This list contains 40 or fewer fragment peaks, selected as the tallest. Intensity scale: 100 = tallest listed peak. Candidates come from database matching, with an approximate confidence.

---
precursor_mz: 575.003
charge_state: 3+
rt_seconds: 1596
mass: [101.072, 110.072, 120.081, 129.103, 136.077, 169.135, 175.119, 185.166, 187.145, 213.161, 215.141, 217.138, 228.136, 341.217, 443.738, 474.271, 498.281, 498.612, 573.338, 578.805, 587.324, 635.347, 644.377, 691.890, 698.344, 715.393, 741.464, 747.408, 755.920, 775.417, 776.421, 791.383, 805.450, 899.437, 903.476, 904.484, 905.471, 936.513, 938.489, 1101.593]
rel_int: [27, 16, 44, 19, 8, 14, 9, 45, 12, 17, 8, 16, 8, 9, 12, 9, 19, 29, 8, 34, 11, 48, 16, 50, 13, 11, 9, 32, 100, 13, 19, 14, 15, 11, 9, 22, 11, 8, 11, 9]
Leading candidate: LVQILGNLREHFQR
Reliability: 90%
Chemical formula: C77H127N25O20
Calculated monoisotopic mass: 1721.9689 Da
Precursor neutral mass: 1721.987 Da
Order not shown by the fragments: G6-Q13
Interpreted peaks: 101.072 imm(Q), 110.072 imm(H), 120.081 imm(F), 175.119 y1, 185.166 a2, 213.161 b2, 228.136 internal-VQ, 341.217 b3, 578.805 y9²⁺, 635.347 y10²⁺, 691.890 y11²⁺, 698.344 y5-H2O, 747.408 y12-NH3²⁺, 755.920 y12²⁺, 805.450 y13²⁺
Likely co-fragmented peptide: LMQMAVELGR, charge 2, m/z 574.31; its peaks: 474.271 y4, 573.338 y5, 644.377 y6, 775.417 y7, 903.476 y8

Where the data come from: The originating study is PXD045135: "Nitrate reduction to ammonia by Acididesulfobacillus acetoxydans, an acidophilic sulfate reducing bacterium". Species: Acididesulfobacillus acetoxydans. The protease used was trypsin. Instrument: Orbitrap Exploris 480; fragmentation: HCD.